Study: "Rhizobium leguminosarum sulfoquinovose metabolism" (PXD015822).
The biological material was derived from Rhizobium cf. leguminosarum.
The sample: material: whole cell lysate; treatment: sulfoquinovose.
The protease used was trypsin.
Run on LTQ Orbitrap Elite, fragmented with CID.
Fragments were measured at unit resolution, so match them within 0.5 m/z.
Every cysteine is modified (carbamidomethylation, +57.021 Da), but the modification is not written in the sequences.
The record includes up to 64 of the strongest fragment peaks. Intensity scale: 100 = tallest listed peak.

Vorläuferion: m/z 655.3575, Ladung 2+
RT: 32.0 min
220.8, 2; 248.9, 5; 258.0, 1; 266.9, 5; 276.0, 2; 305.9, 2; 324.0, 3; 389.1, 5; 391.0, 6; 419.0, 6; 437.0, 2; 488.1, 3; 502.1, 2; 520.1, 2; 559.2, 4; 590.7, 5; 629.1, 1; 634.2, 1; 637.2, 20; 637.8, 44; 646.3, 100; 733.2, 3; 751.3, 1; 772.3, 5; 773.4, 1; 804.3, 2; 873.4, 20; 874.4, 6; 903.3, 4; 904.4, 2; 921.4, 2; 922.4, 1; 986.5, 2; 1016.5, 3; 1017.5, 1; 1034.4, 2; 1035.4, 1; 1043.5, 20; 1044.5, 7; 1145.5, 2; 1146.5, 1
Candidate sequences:
#1 EHGITNVAVIEK (prob. 0.99)
Mods: none
Molecular formula: C57H96N16O19
Theoretical neutral mass: 1308.7038 Da
Share of listed intensity explained: 74%
Bond coverage: 9 of 11
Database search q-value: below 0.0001
Stretches of unproven order: N6-V7, E11-K12
Ions assigned: 276.0 (y2) | 389.1 (y3) | 488.1 (y4) | 559.2 (y5) | 772.3 (y7) | 873.4 (y8) | 1043.5 (y10) | 590.7 (y11(2+)) | 266.9 (b2) | 324.0 (b3) | 437.0 (b4) | 751.3 (b7) | 921.4 (b9) | 1034.4 (b10) | 258.0 (y2-H2O) | 248.9 (b2-H2O) | 305.9 (b3-H2O) | 419.0 (b4-H2O) | 520.1 (b5-H2O) | 634.2 (b6-H2O) | 733.2 (b7-H2O) | 804.3 (b8-H2O) | 903.3 (b9-H2O) | 1016.5 (b10-H2O) | 1145.5 (b11-H2O) | 646.3 (parent-H2O(2+)) | 773.4 (y7+i) | 874.4 (y8+i) | 922.4 (b9+i) | 1035.4 (b10+i) | 1044.5 (y10+i)